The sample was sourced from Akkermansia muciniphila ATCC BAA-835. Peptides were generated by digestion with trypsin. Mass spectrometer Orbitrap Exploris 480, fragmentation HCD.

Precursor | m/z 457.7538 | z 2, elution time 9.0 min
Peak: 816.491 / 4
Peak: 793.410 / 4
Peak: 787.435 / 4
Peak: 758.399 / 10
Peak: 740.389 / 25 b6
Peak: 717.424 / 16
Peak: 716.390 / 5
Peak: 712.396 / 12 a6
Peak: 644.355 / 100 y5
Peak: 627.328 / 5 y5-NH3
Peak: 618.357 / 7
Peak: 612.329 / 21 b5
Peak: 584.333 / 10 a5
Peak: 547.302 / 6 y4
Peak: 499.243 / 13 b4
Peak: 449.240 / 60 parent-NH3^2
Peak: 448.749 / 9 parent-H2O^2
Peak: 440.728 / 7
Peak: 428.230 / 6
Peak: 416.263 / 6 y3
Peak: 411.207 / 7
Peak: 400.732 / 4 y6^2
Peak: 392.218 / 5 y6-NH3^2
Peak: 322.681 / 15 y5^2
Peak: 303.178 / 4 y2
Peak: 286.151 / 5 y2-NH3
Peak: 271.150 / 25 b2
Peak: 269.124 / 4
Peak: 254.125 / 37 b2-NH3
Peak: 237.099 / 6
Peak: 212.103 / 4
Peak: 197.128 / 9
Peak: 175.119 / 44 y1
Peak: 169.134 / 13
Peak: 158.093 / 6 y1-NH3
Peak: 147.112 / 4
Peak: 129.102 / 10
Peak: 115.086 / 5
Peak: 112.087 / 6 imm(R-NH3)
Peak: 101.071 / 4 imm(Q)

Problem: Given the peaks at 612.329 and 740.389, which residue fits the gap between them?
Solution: The two peaks differ by 128.060; this matches glutamine (Q), residue mass 128.059.

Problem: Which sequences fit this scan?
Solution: NRPMLQR
Certainty: 99%

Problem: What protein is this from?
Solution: Threonine--tRNA ligase (thrS, B2UMJ4), residues 171 to 177.

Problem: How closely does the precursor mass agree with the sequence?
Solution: Calculated m/z 457.7531 implies an error of +1.6 ppm.

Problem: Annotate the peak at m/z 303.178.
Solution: The signal at m/z 303.178 is annotated y2: the last 2 residues (QR), charge 1+.

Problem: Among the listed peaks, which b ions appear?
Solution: b2, b4, b5 and b6.